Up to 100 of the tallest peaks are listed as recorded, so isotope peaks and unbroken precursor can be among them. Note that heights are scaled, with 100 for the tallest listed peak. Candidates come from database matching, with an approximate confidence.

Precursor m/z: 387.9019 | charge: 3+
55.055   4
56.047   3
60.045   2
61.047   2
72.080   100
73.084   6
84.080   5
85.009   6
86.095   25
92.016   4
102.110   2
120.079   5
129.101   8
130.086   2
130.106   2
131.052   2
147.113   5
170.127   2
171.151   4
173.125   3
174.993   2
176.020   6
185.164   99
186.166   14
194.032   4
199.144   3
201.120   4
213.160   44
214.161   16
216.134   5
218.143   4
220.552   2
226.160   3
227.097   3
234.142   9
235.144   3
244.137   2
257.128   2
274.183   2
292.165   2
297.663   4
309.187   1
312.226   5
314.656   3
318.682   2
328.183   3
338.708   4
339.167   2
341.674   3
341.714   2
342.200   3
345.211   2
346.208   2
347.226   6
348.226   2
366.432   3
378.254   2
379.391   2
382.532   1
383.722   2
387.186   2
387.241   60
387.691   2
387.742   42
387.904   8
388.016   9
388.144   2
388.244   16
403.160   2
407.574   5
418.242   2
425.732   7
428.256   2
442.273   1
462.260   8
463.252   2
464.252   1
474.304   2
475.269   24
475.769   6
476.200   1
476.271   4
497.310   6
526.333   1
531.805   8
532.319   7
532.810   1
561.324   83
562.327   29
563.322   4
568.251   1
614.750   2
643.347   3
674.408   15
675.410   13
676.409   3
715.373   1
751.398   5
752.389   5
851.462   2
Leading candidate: VIVVDYKPTK (secure, 99%)
Modifications: none
Chemical formula: C55H92N12O15
Theoretical neutral mass: 1160.6805 Da
Mass error: +2.9 ppm
Explained intensity: 46%
Measured neutral mass: 1160.684 Da
Order not fixed by the main ion series: Y6-K7, P8-T9
Peak identities:
72.080 → imm(V)
185.164 → a2
213.160 → b2
86.095 → imm(L/I)
475.269 → y8^2
214.161 → b2 iso1
186.166 → a2 iso1
531.805 → y9^2
129.101 → y1-18
425.732 → y7^2
475.769 → y8^2 iso1
73.084 → imm(V) iso1
312.226 → b3
147.113 → y1
751.398 → y6
84.080 → imm(K-17)
476.271 → y8^2 iso2
199.144 → VV internal
328.183 → y3-17
292.165 → YK internal
130.086 → y1-17
345.211 → y3
318.682 → y5^2
130.106 → y1-18 iso1
526.333 → b5

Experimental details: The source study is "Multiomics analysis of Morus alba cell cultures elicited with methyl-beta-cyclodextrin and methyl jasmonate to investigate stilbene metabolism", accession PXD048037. organism=Morus alba. Experimental condition: material: suspension culture cells; extract: total protein, phenol extraction, tryptic digest. Digest: trypsin. Fragmentation: CID; instrument: 6550 iFunnel Q-TOF LC/MS.